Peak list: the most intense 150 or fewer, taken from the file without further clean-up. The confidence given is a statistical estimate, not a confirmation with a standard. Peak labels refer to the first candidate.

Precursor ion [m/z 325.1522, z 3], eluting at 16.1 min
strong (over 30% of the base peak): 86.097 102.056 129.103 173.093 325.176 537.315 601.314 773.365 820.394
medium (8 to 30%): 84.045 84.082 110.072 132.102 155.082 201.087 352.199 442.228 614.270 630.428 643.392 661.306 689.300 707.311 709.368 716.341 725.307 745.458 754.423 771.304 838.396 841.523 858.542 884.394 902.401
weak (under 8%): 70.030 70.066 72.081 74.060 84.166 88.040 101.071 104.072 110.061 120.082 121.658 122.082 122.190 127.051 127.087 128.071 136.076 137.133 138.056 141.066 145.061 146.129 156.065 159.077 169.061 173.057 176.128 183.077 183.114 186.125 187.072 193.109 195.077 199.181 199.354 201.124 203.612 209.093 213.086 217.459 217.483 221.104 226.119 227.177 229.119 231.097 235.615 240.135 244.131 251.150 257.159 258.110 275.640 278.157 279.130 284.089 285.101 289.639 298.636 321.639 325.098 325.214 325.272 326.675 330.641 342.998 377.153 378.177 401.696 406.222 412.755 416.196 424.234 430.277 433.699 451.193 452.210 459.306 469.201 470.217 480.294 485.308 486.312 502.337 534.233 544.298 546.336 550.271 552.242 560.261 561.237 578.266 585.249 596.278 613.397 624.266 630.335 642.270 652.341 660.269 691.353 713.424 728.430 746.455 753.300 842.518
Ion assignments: 132.102 y1; 416.196 y3; 544.298 y4; 601.314 y5; 716.341 y6; 773.365 y7; 902.401 y8; 201.087 b2; 258.110 b3; 251.150 y2-H2O; 352.199 y3-CH4SO; 480.294 y4-CH4SO; 537.315 y5-CH4SO; 652.341 y6-CH4SO; 709.368 y7-CH4SO; 378.177 y7-H2O++; 884.394 y8-H2O; 183.077 b2-H2O; 173.093 a2; 470.217 int. GKM(ox)H; 84.045 immonium E-H2O; 84.082 immonium K-NH3; 86.097 immonium L/I; 88.040 immonium D; 102.056 immonium E; 110.072 immonium H
ID: AEGDGKM(ox)HI (0.99)
Mods: oxidation on M7 | Matched intensity: 47% | Bonds covered: 7 of 8 | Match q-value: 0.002 | Protein match: Metalloproteinase inhibitor 2 (TIMP2, P16035) | Protein's organism: Homo sapiens | Precursor neutral mass: 972.435 Da | Residues whose order the peaks leave open: M7-H8

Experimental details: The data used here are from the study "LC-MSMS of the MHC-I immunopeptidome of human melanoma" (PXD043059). The sample was taken from Homo sapiens. Conditions of this sample: extract: MHC class I immunoprecipitated peptides. The peptides were analyzed without enzymatic digestion. Instrument = orbitrap.